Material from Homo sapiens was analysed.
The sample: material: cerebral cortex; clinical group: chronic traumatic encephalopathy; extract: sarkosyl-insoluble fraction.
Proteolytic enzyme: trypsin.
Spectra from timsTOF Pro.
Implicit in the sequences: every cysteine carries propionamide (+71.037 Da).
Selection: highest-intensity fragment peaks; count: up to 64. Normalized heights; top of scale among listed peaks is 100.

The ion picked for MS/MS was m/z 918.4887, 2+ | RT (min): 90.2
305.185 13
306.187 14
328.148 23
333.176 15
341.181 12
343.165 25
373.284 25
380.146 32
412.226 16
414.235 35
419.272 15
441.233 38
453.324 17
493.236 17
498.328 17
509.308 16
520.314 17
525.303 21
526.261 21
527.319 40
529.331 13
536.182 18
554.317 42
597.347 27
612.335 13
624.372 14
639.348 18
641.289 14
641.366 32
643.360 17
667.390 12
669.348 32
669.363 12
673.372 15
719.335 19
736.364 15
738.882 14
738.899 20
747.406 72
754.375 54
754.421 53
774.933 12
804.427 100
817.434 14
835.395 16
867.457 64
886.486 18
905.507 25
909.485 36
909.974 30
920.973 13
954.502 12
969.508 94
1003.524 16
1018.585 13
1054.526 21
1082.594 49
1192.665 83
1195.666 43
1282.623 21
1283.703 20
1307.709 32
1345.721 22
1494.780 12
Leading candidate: VENPNSLISQSFM(ox)LLK, 99%
Elemental formula: C81H134N20O26S
Monoisotopic mass: 1834.9499 Da
Matched intensity: 47%
Bonds covered: 10 of 15
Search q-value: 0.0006
Peak labels:
305.185 13 unassigned
306.187 14 unassigned
328.148 23 unassigned
333.176 15 unassigned
341.181 12 unassigned
343.165 25 b3
373.284 25 y3
380.146 32 unassigned
412.226 16 unassigned
414.235 35 unassigned
419.272 15 unassigned
441.233 38 unassigned
453.324 17 unassigned
493.236 17 unassigned
498.328 17 unassigned
509.308 16 unassigned
520.314 17 y4
525.303 21 internal-PNSLI
526.261 21 unassigned
527.319 40 unassigned
529.331 13 unassigned
536.182 18 unassigned
554.317 42 unassigned
597.347 27 unassigned
612.335 13 internal-PNSLIS
624.372 14 unassigned
639.348 18 unassigned
641.289 14 b6
641.366 32 unassigned
643.360 17 unassigned
667.390 12 y5
669.348 32 unassigned
669.363 12 unassigned
673.372 15 unassigned
719.335 19 unassigned
736.364 15 b7-H2O
738.882 14 unassigned
738.899 20 y13-NH3^2+
747.406 72 y13^2+
754.375 54 b7
754.421 53 y6
774.933 12 unassigned
804.427 100 y14^2+
817.434 14 unassigned
835.395 16 unassigned
867.457 64 b8
886.486 18 prec-CH4SO^2+
905.507 25 y8-CH4SO
909.485 36 prec-H2O^2+
909.974 30 prec-NH3^2+
920.973 13 unassigned
954.502 12 b9
969.508 94 y8
1003.524 16 unassigned
1018.585 13 unassigned
1054.526 21 unassigned
1082.594 49 y9
1192.665 83 unassigned
1195.666 43 y10
1282.623 21 unassigned
1283.703 20 unassigned
1307.709 32 unassigned
1345.721 22 unassigned
1494.780 12 unassigned
Further peaks fit a co-eluting peptide: TPEIIDLYSNFPIGEK [z=2] - 333.176 y3, 441.233 b4, 554.317 b5, 669.348 b6, 1054.526 y9